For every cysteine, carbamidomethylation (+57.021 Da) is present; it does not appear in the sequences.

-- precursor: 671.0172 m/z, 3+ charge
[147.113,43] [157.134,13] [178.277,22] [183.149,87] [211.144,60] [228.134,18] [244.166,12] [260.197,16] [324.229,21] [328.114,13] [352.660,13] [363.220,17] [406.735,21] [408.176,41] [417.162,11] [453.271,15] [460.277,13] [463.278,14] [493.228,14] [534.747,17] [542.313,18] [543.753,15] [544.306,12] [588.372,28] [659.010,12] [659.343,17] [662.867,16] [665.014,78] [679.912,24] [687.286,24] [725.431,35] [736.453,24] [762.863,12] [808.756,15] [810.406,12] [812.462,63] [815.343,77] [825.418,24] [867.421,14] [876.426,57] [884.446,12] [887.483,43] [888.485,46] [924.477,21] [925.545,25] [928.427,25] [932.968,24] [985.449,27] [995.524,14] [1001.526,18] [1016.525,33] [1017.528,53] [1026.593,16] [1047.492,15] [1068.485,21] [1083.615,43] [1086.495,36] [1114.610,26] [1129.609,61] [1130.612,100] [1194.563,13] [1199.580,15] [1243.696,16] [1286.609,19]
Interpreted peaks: {"147.113": "y(1)", "260.197": "y(2)", "244.166": "y(4)^2", "588.372": "y(5)", "725.431": "y(6)", "363.220": "y(6)^2", "812.462": "y(7)", "406.735": "y(7)^2", "925.545": "y(8)", "463.278": "y(8)^2", "1026.593": "y(9)", "1083.615": "y(10)", "542.313": "y(10)^2", "687.286": "b(5)", "815.343": "b(6)", "408.176": "b(6)^2", "928.427": "b(7)", "985.449": "b(8)", "493.228": "b(8)^2", "1086.495": "b(9)", "543.753": "b(9)^2", "1199.580": "b(10)", "1286.609": "b(11)", "762.863": "b(13)^2", "876.426": "b(15)^2", "932.968": "b(16)^2", "1068.485": "b(9)-H2O", "534.747": "b(9)-H2O^2", "810.406": "b(14)-H2O^2", "867.421": "b(15)-H2O^2", "665.014": "precursor-H2O^3", "228.134": "internal-LN"}
Peptide call: DRDH[Oxidation]FQLGTLSHTLNIK
Probability: 70%
Could also be: none found
Measured neutral mass: 2010.030 Da

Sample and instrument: Organisms in this study: Homo sapiens and Mus musculus. The proteins had been digested by trypsin. Run on Orbitrap Fusion Lumos, fragmented with HCD.